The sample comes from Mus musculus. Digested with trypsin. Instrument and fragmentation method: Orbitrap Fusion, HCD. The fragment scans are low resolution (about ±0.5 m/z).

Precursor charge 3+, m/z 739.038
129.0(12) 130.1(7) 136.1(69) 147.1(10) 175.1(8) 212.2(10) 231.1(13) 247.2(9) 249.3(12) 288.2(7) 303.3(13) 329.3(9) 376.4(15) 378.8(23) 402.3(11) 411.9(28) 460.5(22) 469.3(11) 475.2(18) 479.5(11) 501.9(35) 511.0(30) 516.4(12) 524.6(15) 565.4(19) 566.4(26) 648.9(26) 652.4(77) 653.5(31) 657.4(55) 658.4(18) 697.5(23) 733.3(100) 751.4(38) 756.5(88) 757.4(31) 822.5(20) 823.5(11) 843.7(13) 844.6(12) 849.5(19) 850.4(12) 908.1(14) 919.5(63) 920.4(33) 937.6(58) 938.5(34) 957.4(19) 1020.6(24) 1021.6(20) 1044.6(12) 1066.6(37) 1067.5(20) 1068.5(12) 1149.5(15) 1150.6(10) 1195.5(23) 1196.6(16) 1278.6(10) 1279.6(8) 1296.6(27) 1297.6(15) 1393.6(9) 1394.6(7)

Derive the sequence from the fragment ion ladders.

Precursor m/z 739.038, charge 3+, neutral mass 2214.092 Da.

y-ion ladder, read starting at the C-terminus, from H2O plus a proton (19.018):
y1 147.1: +128.1 = K/Q
y2 303.3: +156.2 = R
y3 402.3: +99.0 = V
y4 565.4: +163.1 = Y
y5 652.4: +87.0 = S
y6 751.4: +99.0 = V
y7 822.5: +71.1 = A
y8 937.6: +115.1 = D
y9 1066.6: +129.0 = E
y10 1195.5: +128.9 = E
y11 1296.6: +101.1 = T
The last y ion falls 918.5 short of MH+, which corresponds to an open gap

b ions in order from the N-terminus, measured from a proton (1.007):
b? 657.4: +656.4 = an open gap
b? 756.5: +99.1 = V
b? 919.5: +163.0 = Y
b? 1020.6: +101.1 = T
b? 1149.5: +128.9 = E
b? 1278.6: +129.1 = E
b? 1393.6: +115.0 = D

That gives [gap 656.4]VYTEEDAVSYVR(K/Q); these steps do not settle the rest.

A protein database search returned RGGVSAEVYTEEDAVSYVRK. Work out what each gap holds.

656.4 = RGGVSAE (calculated 656.324)
Whole peptide: calculated 2214.092 Da, measured 2214.092.

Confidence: confident
Assignments: 147.1 = y1, 303.3 = y2, 402.3 = y3, 565.4 = y4, 652.4 = y5, 751.4 = y6, 376.4 = y6²⁺, 822.5 = y7, 411.9 = y7²⁺, 937.6 = y8, 469.3 = y8²⁺, 1066.6 = y9, 1195.5 = y10, 1296.6 = y11, 648.9 = y11²⁺, 657.4 = b7, 329.3 = b7²⁺, 756.5 = b8, 378.8 = b8²⁺, 919.5 = b9, 1020.6 = b10, 511.0 = b10²⁺, 1149.5 = b11, 1278.6 = b12, 1393.6 = b13, 697.5 = b13²⁺, 957.4 = b18²⁺, 501.9 = b10-H2O²⁺, 566.4 = b11-H2O²⁺, 136.1 = imm(Y), 653.5 = y5 isotope, 658.4 = b7 isotope, 757.4 = b8 isotope, 823.5 = y7 isotope, 920.4 = b9 isotope, 938.5 = y8 isotope, 1021.6 = b10 isotope, 1067.5 = y9 isotope, 1150.6 = b11 isotope, 1196.6 = y10 isotope, 1297.6 = y11 isotope, 1394.6 = b13 isotope